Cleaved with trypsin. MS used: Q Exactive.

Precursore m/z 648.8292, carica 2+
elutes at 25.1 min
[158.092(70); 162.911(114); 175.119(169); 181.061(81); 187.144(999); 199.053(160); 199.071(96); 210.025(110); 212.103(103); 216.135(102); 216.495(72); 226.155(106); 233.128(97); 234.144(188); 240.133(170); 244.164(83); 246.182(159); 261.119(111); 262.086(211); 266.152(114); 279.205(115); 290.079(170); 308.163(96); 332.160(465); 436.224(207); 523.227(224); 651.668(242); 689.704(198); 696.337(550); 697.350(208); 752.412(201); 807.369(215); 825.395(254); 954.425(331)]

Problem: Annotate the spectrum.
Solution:
y2: 234.144
y4: 436.224
y6: 696.337
y7: 825.395
y8: 954.425
y2-H2O: 216.135
y7-H2O: 807.369
a2: 187.144
int PYA: 332.160

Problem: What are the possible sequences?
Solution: TIKEEPYAMSK - 0.99

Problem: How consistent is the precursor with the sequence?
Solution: Calculated m/z 648.8288 implies an error of +0.5 ppm.